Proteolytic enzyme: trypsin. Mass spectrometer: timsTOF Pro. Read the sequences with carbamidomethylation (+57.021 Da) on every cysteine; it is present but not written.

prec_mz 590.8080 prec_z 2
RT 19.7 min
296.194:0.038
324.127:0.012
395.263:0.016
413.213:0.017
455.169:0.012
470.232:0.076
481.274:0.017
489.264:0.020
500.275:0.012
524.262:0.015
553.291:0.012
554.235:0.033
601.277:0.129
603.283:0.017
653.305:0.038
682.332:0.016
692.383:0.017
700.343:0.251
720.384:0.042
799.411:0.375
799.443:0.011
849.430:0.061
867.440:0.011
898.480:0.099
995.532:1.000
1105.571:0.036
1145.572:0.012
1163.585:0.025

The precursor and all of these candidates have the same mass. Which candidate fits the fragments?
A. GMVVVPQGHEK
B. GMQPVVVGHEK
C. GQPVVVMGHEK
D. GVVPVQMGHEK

Choose C, GQPVVVMGHEK. Matched b and y ions: 2 for A, 2 for B, 8 for C and 3 for D.

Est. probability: 99%
Assigned peaks:
413.213  y_3+
470.232  y_4+
601.277  y_5+
700.343  y_6+
799.411  y_7+
898.480  y_8+
995.532  y_9+
481.274  b_5+
682.332  y_6-H2O+
489.264  y_9-H2O++
1105.571  y_10-H2O+
553.291  y_10-H2O++
296.194  internal PVV
324.127  internal GHE
395.263  internal PVVV
455.169  internal MGHE